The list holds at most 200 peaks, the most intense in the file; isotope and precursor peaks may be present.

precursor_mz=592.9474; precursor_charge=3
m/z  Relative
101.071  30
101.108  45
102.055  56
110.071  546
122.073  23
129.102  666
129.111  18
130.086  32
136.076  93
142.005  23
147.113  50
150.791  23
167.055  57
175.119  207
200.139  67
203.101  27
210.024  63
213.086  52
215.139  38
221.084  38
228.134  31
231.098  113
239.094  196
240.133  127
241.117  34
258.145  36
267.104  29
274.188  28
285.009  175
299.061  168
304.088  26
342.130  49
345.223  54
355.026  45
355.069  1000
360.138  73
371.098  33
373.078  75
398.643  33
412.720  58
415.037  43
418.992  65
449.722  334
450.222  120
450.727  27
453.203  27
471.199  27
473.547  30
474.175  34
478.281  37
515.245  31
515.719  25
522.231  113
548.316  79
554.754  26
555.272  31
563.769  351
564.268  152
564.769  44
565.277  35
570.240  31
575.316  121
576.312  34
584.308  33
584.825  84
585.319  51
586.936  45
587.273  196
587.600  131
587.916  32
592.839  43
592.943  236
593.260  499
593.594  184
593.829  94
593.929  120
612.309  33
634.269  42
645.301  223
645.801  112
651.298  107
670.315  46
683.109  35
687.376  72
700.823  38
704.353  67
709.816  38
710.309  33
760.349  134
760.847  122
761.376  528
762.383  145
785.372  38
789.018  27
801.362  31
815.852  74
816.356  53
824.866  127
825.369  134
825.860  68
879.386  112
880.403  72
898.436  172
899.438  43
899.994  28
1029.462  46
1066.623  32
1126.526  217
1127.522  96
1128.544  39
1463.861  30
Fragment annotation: 175.119 (y1 +R), 274.188 (y2 +V), 345.223 (y3 +A), 575.316 (y5 +TE), 704.353 (y6 +E), 761.376 (y7 +G), 898.436 (y8 +H), 449.722 (y8^2), 1029.462 (y9 +M), 515.245 (y9^2), 1126.526 (y10 +P), 563.769 (y10^2), 645.301 (y11^2 +Y), 709.816 (y12^2 +E), 473.547 (y12^3), 760.349 (y13^2 +T), 824.866 (y14^2 +E), 258.145 (b2 +KE), 651.298 (b5 +TEY), 879.386 (b7 +PM), 554.754 (y10-H2O^2), 700.823 (y12-H2O^2), 815.852 (y14-H2O^2), 240.133 (b2-H2O), 241.117 (b2-NH3), 471.199 (b4-NH3), 634.269 (b5-NH3), 101.108 (a1), 586.936 (prec-H2O^3), 587.273 (prec-NH3^3), 592.943 (prec^3), 203.101 (int(ET-CO)), 213.086 (int(ET-H2O)), 231.098 (int(ET)), 342.130 (int(ETE-H2O)), 360.138 (int(ETE)), 102.055 (E immonium), 110.071 (H immonium), 136.076 (Y immonium), 450.222 (y8^2 M+1), 450.727 (y8^2 M+2), 564.268 (y10^2 M+1), 564.769 (y10^2 M+2), 645.801 (y11^2 M+1), 760.847 (y13^2 M+1), 762.383 (y7 M+1), 816.356 (y14-H2O^2 M+1), 825.369 (y14^2 M+1), 899.438 (y8 M+1), 1127.522 (y10 M+1)
Peptide matches:
1. KETEYPMHGETEAVR (very strong)
Mods: none
Chemical formula: C75H117N21O27S
Monoisotopic mass: 1775.8148 Da
Intensity explained: 52%
Precursor neutral mass: 1775.820 Da

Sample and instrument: The sample was obtained from Marchantia polymorpha. Sample conditions: run type: fraction series; material: thallus with rhizoids; pooled conditions: Tak-1, Tak-2, Mpfer-1, Mpmri-1; extract: strong cation exchange fractionation; fraction: SCX fraction 8. Enzyme used for proteolysis: trypsin. Acquisition: HCD on Q Exactive Plus.